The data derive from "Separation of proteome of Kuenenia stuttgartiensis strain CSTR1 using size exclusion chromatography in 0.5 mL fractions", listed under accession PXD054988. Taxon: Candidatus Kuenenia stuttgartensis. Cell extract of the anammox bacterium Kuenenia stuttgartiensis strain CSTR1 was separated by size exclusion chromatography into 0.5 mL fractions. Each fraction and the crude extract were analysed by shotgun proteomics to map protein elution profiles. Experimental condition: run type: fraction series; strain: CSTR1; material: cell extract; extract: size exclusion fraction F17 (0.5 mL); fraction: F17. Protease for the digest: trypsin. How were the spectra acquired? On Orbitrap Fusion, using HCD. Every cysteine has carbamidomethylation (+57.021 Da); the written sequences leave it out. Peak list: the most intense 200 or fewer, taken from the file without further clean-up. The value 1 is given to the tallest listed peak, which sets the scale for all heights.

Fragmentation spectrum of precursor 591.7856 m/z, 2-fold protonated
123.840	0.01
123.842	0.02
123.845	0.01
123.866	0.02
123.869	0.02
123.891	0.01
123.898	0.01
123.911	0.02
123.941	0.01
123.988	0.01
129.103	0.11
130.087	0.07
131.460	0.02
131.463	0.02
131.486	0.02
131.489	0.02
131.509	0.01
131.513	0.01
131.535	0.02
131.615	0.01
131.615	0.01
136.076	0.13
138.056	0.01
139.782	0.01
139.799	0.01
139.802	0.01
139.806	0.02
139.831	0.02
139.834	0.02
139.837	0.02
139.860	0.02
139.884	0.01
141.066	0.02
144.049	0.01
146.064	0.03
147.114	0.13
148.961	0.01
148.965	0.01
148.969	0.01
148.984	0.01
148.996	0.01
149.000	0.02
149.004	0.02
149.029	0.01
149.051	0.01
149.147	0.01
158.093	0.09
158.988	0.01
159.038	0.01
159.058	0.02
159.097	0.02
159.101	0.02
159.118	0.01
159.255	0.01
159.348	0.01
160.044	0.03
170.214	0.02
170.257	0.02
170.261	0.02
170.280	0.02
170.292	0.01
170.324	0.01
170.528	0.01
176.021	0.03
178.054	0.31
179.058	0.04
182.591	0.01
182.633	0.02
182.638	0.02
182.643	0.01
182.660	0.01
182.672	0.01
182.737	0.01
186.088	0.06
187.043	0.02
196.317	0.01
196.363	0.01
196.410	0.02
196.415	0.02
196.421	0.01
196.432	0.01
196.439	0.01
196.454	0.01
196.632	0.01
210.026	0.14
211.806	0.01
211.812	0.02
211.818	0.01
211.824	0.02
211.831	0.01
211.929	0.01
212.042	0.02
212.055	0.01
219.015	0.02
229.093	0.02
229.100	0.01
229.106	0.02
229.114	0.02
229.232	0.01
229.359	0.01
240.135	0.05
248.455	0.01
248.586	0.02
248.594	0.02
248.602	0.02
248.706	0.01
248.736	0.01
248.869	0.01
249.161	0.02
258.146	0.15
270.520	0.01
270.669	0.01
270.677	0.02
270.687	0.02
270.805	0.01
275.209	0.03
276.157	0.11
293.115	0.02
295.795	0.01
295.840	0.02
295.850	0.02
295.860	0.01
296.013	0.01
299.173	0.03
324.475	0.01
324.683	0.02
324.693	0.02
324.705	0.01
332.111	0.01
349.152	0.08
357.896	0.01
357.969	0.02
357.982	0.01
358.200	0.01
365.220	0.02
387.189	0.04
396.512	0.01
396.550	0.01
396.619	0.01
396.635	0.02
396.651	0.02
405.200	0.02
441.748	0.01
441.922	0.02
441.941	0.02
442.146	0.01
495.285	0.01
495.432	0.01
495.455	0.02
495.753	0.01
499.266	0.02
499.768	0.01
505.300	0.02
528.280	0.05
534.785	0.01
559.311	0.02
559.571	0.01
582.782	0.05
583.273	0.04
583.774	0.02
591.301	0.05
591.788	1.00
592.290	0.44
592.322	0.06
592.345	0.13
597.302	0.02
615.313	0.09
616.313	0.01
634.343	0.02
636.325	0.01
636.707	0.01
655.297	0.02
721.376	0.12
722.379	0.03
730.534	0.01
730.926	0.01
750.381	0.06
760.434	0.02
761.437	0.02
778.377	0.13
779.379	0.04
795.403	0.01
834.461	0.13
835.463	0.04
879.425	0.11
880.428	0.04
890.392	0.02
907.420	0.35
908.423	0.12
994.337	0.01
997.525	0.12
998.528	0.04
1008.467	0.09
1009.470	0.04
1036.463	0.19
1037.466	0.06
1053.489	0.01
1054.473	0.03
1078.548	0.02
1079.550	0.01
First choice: REIESYEEK
Match confidence: almost certain, 98%
Modifications: none | Chemical formula: C50H79N13O20 | Calculated mass: 1181.5564 Da | Share of listed intensity explained: 49% | Cleavages seen: 5 of 8 | Observed mass: 1181.557 Da | Residues the ladder does not order: R1-E4
Matched peaks: 129.103 y1-H2O, 130.087 y1-NH3, 136.076 imm Y, 147.114 y1, 258.146 y2-H2O, 276.157 y2, 293.115 int YE, 387.189 y3-H2O, 405.200 y3, 528.280 b4, 582.782 precursor-H2O++, 583.273 precursor-NH3++, 583.774 precursor-NH3++ iso1, 591.788 precursor++, 592.290 precursor++ iso1, 597.302 b5-H2O, 615.313 b5, 616.313 b5 iso1, 655.297 y5, 750.381 a6, 778.377 b6, 779.379 b6 iso1, 879.425 a7, 880.428 a7 iso1, 890.392 b7-NH3, 907.420 b7, 908.423 b7 iso1, 1008.467 a8, 1009.470 a8 iso1, 1036.463 b8, 1037.466 b8 iso1
Likely co-fragmented peptide: NAYLSETEKK, charge 2, m/z 591.80; its peaks: 186.088 b2, 275.209 y2, 349.152 b3, 505.300 y4, 634.343 y5, 721.376 y6, 834.461 y7, 997.525 y8